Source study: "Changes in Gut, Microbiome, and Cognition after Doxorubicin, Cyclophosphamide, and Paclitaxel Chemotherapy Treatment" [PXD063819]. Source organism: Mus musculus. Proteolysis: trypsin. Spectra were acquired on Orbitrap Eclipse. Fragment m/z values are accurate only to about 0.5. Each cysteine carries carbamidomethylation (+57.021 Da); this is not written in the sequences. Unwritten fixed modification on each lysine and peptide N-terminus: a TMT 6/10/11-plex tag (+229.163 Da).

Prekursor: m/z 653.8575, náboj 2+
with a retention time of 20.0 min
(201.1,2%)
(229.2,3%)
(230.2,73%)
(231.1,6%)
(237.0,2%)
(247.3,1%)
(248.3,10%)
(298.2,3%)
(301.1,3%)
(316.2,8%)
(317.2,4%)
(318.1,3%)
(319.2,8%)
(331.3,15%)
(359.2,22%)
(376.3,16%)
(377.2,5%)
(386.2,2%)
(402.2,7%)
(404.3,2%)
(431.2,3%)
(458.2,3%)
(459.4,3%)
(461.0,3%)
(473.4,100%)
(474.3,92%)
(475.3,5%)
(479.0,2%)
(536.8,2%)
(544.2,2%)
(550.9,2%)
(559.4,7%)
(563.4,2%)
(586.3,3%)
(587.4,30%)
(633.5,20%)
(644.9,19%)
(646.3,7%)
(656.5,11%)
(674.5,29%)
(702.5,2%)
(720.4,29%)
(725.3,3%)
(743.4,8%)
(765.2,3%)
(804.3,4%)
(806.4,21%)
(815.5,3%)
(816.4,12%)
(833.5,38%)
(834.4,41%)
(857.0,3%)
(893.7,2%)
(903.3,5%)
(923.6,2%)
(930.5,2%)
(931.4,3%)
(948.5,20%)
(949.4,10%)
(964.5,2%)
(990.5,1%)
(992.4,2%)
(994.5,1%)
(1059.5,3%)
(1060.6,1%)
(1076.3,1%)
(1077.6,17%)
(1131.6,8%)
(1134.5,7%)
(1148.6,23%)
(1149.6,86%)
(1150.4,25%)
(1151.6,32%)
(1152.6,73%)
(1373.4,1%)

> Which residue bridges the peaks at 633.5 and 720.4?
That is a gap of 86.9, so it matches serine (S) (residue mass 87.0).

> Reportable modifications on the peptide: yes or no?
No.

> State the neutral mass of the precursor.
Subtract 1.00728 from the m/z and multiply the result by 2: 1305.700 Da.

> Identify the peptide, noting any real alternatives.
EDLSCPK
How sure: 99%

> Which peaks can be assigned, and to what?
376.3 [y1]; 473.4 [y2]; 633.5 [y3]; 720.4 [y4]; 833.5 [y5]; 948.5 [y6]; 359.2 [b1]; 587.4 [b3]; 674.5 [b4]; 834.4 [b5]; 702.5 [y4-H2O]; 815.5 [y5-H2O]; 930.5 [y6-H2O]; 656.5 [b4-H2O]; 331.3 [a1]; 559.4 [a3]; 646.3 [a4]; 806.4 [a5]; 816.4 [b5-H2O or y5-NH3]; 644.9 [prec-H2O^2+]; 377.2 [y1 iso1]; 949.4 [y6 iso1]

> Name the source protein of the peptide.
Complement C4-A (C4a, A0AAQ4VMX2), residues 663 to 669; the same sequence is also encoded elsewhere (other genes: 6).

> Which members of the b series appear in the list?
b1, b3, b4 and b5.

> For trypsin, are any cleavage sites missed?
There are none.